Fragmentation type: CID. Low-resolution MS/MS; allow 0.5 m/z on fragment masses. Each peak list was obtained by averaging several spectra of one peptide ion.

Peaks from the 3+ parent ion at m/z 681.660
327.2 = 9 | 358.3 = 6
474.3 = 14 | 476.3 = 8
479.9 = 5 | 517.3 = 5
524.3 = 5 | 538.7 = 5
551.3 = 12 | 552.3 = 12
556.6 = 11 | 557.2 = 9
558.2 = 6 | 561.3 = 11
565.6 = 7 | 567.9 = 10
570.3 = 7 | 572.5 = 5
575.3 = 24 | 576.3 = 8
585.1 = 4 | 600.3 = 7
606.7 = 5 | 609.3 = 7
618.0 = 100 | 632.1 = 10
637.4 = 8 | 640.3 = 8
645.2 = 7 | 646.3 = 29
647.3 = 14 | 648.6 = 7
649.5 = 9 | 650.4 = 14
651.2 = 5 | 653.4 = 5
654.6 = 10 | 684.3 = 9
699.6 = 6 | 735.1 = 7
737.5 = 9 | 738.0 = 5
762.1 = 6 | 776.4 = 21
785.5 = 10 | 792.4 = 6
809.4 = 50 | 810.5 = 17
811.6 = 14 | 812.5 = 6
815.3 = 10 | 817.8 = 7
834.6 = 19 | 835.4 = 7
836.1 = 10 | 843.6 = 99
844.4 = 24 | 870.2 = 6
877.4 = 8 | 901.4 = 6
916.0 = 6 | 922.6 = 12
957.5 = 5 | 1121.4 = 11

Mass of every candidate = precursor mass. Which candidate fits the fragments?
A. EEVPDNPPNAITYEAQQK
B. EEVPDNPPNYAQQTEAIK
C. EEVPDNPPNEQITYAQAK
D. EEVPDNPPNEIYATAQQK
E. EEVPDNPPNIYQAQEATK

D (EEVPDNPPNEIYATAQQK). The matched b and y ions number 8 for A, 9 for B, 9 for C, 13 for D and 9 for E.

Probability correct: 0.99
Annotated peaks: 474.3 -> y4, 575.3 -> y5, 646.3 -> y6, 809.4 -> y7, 922.6 -> y8, 632.1 -> y11(2+), 737.5 -> y13(2+), 843.6 -> y15(2+), 957.5 -> y17(2+), 570.3 -> b5, 684.3 -> b6, 1121.4 -> b10, 561.3 -> b10(2+), 618.0 -> b11(2+), 785.5 -> b14(2+), 557.2 -> y5-H2O, 792.4 -> y7-NH3, 517.3 -> y9-H2O(2+), 834.6 -> y15-H2O(2+), 776.4 -> b14-H2O(2+), 552.3 -> b10-H2O(2+) or b5-H2O, 576.3 -> y5 M+1, 647.3 -> y6 M+1, 810.5 -> y7 M+1